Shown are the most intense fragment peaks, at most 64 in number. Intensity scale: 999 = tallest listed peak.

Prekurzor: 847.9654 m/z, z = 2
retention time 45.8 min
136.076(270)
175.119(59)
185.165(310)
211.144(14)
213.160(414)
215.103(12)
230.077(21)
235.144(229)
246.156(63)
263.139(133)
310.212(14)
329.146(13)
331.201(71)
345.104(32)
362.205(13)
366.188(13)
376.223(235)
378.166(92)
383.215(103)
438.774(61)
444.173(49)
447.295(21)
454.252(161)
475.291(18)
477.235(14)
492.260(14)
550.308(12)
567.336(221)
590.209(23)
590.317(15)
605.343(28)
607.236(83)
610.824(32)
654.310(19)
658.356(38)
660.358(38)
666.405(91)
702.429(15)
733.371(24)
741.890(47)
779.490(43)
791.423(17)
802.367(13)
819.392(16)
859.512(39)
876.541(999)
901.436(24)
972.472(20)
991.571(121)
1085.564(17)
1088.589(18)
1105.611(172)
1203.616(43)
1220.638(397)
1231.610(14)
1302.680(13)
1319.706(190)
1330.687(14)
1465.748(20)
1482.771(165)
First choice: IVYVDNDPLVLAHAR
Est. probability: 0.99
Mods: none | Molecular formula: C77H123N21O22 | Precursor error: +0.6 ppm | Share of listed intensity explained: 93% | Species: Frankia alni | Precursor neutral mass: 1693.916 Da | Residues whose order the peaks leave open: none
Assignments: y8 (876.54), b2 (213.16), y11 (1220.64), a2 (185.17), Imm-Y (136.08), b3 (376.22), int VY-CO (235.14), y5 (567.34), y12 (1319.71), y10 (1105.61), y13 (1482.77), y4 (454.25), int VY (263.14), y9 (991.57), y3 (383.22), int YVD (378.17), y6 (666.41), y2 (246.16), y8++ (438.77), y1 (175.12), int VDND (444.17), y13++ (741.89), y7 (779.49), y11-NH3 (1203.62), y8-NH3 (859.51), y12++ (660.36), int DND (345.10), y11++ (610.82), y13-NH3++ (733.37), a4 (447.30), int DN (230.08), y13-NH3 (1465.75), b4 (475.29), y10-NH3 (1088.59), y14++ (791.42), b7 (819.39), b5 (590.32), int PLV (310.21), int PL (211.14), int VYVD (477.24), int VYV (362.21), y12-NH3 (1302.68), y3-NH3 (366.19), int VDN (329.15), b7-NH3 (802.37), y5-NH3 (550.31), int VD (215.10)

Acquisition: The analysed material came from Frankia alni ACN14a. Recorded for this sample: strain: ACN14a. Enzyme: trypsin. Instrument: Q Exactive.